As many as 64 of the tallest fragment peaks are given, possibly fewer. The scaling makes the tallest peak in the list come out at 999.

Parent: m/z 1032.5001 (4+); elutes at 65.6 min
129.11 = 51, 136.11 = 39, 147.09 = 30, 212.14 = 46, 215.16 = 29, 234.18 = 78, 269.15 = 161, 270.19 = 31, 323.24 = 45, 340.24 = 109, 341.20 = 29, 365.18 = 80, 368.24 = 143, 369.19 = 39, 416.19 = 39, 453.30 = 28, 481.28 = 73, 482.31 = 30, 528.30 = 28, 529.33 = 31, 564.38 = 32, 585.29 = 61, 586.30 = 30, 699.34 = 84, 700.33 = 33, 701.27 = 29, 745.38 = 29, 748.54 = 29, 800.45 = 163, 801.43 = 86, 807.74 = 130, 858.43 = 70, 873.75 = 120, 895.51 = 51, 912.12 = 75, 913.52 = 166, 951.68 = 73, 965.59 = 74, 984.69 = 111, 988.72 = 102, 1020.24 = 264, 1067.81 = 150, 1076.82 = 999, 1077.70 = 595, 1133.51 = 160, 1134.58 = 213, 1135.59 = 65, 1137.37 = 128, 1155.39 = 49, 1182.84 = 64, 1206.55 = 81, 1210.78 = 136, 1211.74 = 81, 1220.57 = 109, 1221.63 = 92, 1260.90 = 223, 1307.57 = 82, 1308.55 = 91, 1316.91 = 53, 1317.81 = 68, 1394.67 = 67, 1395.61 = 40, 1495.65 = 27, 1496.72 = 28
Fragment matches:
* 147.09 = y1
* 234.18 = y2
* 365.18 = y3
* 528.30 = y4
* 585.29 = y5
* 699.34 = y6
* 800.45 = y7
* 913.52 = y8
* 1133.51 = y10
* 1220.57 = y11
* 1307.57 = y12
* 1394.67 = y13
* 1495.65 = y14
* 988.72 = y19(2+)
* 1137.37 = y22(2+)
* 984.69 = b18(2+)
* 1020.24 = b19(2+)
* 1076.82 = b20(2+)
* 1210.78 = b23(2+)
* 807.74 = b23(3+)
* 1316.91 = b25(2+)
* 129.11 = y1-18
* 1067.81 = b20-18(2+)
* 1134.58 = y33-18(3+) or y33-17(3+)
* 136.11 = immonium Y
* 586.30 = y5 iso1
* 700.33 = y6 iso1
* 801.43 = y7 iso1
* 1221.63 = y11 iso1
* 1395.61 = y13 iso1
* 1496.72 = y14 iso1
Candidate: SYENKSGETQAVDKTDTIAIPNGVITSSSGYITNGYMSK
Reliability: almost certain, 99%
Modifications: none; Elemental formula: C176H280N46O66S; Error: +0.6 ppm; Bond coverage: 18 of 38; Source protein: FMR1-interacting protein NUFIP2 (Nufip2, Q5F2E7); Neutral mass: 4125.971 Da

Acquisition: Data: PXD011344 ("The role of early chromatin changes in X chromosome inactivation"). organism=Mus musculus. Conditions of this sample: strain: TX1072 female embryonic stem cell line or derived clone; material: embryonic stem cell nuclear extract; extract: anti-FLAG immunoprecipitation, on-bead digest. Enzyme used for proteolysis: trypsin. Fragment spectra were generated by HCD and measured on Orbitrap Fusion. Fragment tolerance: 0.5 m/z.